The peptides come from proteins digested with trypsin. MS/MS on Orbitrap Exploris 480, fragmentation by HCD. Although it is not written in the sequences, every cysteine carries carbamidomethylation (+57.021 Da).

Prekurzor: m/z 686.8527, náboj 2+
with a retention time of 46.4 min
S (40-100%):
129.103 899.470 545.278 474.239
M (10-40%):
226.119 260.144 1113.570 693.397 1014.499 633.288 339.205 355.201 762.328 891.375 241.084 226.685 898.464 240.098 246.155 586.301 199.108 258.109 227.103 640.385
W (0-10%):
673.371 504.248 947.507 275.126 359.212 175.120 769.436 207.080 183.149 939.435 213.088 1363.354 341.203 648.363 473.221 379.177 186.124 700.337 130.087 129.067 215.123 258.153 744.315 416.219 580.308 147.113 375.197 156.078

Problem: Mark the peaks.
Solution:
207.080	y2 +GM
545.278	y5 +PQL
673.371	y6 +K
899.470	y8 +PE
1014.499	y9 +D
1113.570	y10 +V
260.144	b2 +KM
359.212	b3 +V
474.239	b4 +D
700.337	b6 +PE
341.203	b3-H2O
339.205	internal PQL
355.201	internal PEK
580.308	internal PEKPQ
693.397	internal PEKPQL

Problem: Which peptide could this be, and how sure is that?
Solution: KMVDPEKPQLGM
Match probability: 99%

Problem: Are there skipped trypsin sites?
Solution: 1 altogether: after K1.